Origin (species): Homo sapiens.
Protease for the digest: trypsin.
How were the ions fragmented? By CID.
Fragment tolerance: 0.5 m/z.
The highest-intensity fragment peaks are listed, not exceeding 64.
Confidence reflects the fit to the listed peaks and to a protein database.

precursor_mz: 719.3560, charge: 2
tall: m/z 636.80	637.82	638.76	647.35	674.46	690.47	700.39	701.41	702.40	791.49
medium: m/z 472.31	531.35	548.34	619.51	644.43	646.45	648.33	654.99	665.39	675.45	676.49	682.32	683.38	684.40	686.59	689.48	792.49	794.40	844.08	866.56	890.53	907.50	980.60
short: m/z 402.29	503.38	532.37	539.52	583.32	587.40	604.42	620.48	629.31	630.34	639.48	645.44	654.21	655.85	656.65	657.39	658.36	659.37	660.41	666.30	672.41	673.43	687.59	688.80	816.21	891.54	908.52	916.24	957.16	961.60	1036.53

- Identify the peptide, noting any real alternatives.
  AEM(+15.99)EAVFLENLR (near certain, 99%)

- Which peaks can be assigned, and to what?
  402.29: y3; 531.35: y4; 532.37: y4 M+1; 548.34: b5; 619.51: y10^2+; 629.31: b6-H2O; 644.43: y5; 645.44: y5 M+1; 647.35: b6; 648.33: b6 M+1; 791.49: y6; 792.49: y6 M+1; 794.40: b7; 890.53: y7; 891.54: y7 M+1; 907.50: b8; 908.52: b8 M+1; 961.60: y8; 1036.53: b9

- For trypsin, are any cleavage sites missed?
  Missed cleavages: none.

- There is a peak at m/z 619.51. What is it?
  The ion at m/z 619.51 is y10^2+, corresponding to the last 10 residues (MEAVFLENLR), charge 2+.